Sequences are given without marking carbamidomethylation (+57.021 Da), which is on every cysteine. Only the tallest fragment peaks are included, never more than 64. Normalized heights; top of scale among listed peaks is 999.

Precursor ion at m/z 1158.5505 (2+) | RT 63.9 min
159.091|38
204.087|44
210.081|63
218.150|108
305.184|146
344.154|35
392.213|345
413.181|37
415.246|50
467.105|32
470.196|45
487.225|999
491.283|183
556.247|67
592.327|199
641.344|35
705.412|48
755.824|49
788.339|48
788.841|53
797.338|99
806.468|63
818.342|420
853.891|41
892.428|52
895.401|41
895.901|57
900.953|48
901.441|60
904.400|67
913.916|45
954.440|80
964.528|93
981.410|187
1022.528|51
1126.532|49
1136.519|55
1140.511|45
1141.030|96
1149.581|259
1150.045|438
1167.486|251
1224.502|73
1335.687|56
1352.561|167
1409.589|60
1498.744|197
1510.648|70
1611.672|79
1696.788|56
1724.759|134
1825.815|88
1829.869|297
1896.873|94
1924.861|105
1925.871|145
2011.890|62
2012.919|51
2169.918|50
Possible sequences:
* SSHWYFDVWGTGTTVTVSSAK	0.40
Observed mass: 2315.086 Da
Explained peaks: 159.091 (imm. W), 218.150 (y2), 305.184 (y3), 392.213 (y4), 491.283 (y5), 592.327 (y6), 853.891 (b15-H2O++), 900.953 (y17-H2O++), 901.441 (y17-NH3++), 904.400 (b16-H2O++), 1150.045 (prec-NH3++), 1724.759 (b15), 1825.815 (b16), 1924.861 (b17), 1925.871 (b17 M+1), 2011.890 (b18)

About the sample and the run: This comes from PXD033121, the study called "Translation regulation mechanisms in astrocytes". The analysed material came from Mus musculus. The peptides come from proteins digested with trypsin. Spectra were recorded on Q Exactive HF using HCD fragmentation.